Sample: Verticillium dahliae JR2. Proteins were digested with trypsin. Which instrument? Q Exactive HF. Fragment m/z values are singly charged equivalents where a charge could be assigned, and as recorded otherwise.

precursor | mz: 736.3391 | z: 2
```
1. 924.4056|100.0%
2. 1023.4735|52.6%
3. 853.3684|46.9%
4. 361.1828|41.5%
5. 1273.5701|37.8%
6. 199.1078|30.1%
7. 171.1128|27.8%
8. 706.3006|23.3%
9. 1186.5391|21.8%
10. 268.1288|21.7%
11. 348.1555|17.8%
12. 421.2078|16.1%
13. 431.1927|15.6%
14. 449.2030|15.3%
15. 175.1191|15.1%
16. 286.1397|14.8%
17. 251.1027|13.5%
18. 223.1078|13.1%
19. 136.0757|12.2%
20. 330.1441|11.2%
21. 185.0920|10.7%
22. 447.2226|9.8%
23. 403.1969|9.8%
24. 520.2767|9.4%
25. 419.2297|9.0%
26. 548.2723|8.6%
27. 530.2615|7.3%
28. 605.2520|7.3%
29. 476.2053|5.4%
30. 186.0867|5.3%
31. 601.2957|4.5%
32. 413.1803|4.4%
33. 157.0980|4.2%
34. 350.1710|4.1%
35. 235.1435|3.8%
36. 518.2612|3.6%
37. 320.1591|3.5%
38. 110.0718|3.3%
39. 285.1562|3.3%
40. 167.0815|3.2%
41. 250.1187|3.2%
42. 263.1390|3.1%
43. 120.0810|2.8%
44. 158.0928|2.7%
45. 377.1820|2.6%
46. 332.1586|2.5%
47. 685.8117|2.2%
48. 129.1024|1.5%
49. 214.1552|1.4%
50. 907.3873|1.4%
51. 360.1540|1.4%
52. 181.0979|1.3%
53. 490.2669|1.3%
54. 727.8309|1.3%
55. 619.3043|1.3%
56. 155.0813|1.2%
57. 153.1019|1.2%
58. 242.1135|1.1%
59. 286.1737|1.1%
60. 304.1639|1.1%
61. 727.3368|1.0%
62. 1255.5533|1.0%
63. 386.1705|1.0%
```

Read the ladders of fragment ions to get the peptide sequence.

Precursor m/z = 736.3391, charge = 2+, neutral mass = 1470.664 Da.

y ions in order from the C-terminus, measured from water plus a proton (19.018):
y1 175.1191: +156.1013 = R
y2 304.1639: +129.0448 = E
y3 361.1828: +57.0189 = G
y4 476.2053: +115.0225 = D
y5 605.2520: +129.0467 = E
y6 706.3006: +101.0486 = T
y7 853.3684: +147.0678 = F
y8 924.4056: +71.0372 = A
y9 1023.4735: +99.0679 = V
y10 1186.5391: +163.0656 = Y
y11 1273.5701: +87.0310 = S
Last y ion to MH+: 198.10 = perhaps P + T (order unknown)

Beginning at a proton (1.007), read the b ions from the N-terminus:
b2 199.1078: +198.1005 = perhaps P + T (order unknown)
b3 286.1397: +87.0319 = S
b4 449.2030: +163.0633 = Y
b5 548.2723: +99.0693 = V
b6 619.3043: +71.0320 = A

Reading, N- to C-terminus: <198.1005>SYVAFTEDGER (unresolved stretches are given as masses).

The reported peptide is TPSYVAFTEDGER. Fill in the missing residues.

198.1005 = TP (calculated 198.100)
Calculated mass 1470.663 Da; observed 1470.664 Da.

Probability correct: 0.99
Ions assigned: 924.41 (y8), 1023.47 (y9), 853.37 (y7), 361.18 (y3), 1273.57 (y11), 199.11 (b2), 171.11 (a2), 706.30 (y6), 1186.54 (y10), 268.13 (b3-18), 348.16 (internal-PSY), 421.21 (a4), 431.19 (b4-18), 449.20 (b4), 175.12 (y1), 286.14 (b3), 251.10 (internal-SY), 223.11 (internal-SY-28), 136.08 (imm Y), 330.14 (internal-PSY-18), 185.09 (internal-PS), 447.22 (internal-PSYV), 520.28 (a5), 419.23 (internal-VAFT), 548.27 (b5), 530.26 (b5-18), 605.25 (y5), 476.21 (y4), 601.30 (b6-18), 157.10 (internal-PS-28), 350.17 (internal-SYV), 235.14 (internal-YV-28), 518.26 (internal-PSYVA), 320.16 (internal-AFT), 167.08 (internal-PS-18), 263.14 (internal-YV), 120.08 (imm F), 158.09 (y1-17), 332.16 (internal-SYV-18), 685.81 (y12^2), 907.39 (y8-17), 181.10 (b2-18), 727.83 (p-17^2), 619.30 (b6), 304.16 (y2), 727.34 (p-18^2), 1255.55 (y11-18)